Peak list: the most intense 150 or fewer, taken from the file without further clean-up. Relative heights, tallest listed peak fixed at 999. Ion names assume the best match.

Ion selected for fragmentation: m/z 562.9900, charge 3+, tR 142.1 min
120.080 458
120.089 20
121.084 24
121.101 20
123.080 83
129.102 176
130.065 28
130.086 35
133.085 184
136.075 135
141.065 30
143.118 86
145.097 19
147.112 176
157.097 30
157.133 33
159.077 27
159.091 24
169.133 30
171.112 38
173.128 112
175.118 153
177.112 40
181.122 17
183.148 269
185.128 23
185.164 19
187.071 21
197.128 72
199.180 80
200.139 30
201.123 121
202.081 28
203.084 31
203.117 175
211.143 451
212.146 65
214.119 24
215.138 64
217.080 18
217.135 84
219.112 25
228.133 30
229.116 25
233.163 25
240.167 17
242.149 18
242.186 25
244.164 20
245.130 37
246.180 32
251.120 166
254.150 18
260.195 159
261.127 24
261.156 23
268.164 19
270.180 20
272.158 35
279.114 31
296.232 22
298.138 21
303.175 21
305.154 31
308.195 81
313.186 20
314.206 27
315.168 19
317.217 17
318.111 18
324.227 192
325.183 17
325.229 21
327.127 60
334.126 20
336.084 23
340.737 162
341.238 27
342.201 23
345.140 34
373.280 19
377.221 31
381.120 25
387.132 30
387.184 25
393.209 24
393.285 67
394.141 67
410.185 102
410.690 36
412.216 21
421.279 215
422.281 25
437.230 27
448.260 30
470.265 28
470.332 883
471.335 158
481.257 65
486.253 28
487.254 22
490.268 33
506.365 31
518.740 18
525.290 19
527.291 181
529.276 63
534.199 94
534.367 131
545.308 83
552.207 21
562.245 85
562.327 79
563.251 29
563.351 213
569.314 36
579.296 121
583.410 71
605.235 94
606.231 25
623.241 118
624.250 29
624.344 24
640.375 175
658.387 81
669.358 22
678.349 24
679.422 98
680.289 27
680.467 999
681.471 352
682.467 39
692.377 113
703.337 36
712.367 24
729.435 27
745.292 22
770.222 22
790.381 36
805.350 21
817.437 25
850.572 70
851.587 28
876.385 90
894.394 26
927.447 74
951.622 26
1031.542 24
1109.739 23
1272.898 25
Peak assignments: 147.112 y1, 260.195 y2, 373.280 y3, 470.332 y4, 583.410 y5, 680.467 y6, 340.737 y6²⁺, 850.572 y8, 951.622 y9, 279.114 b2, 394.141 b3, 552.207 b5, 623.241 b6, 894.394 b9, 129.102 y1-H2O, 130.086 y1-NH3, 242.186 y2-H2O, 534.199 b5-H2O, 605.235 b6-H2O, 876.385 b9-H2O, 251.120 a2, 254.150 int(SAL-H2O), 268.164 int(GIP), 272.158 int(SAL), 308.195 int(PLP), 318.111 int(MDA), 324.227 int(IPL), 345.140 int(DASA), 421.279 int(IPLP), 120.080 imm. F, 121.084 imm. F iso1, 325.229 int(IPL) iso1, 341.238 y6²⁺ iso1, 422.281 int(IPLP) iso1, 471.335 y4 iso1, 624.250 b6 iso1, 681.471 y6 iso1
What it could be:
#1 FMDASALTGIPLPLIK - 0.90
Mods: none
Chemical formula: C79H131N17O21S
Bond coverage: 13 of 15
Measured neutral mass: 1685.948 Da
Residues whose order the peaks leave open: F1-M2, A4-S5

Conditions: Derived from Homo sapiens. Experimental condition: run type: fraction series; strain: HEK293; material: cells; dose: 1 mg peptide; fraction: 03. Digestion was done with trypsin. Fragmentation technique: HCD.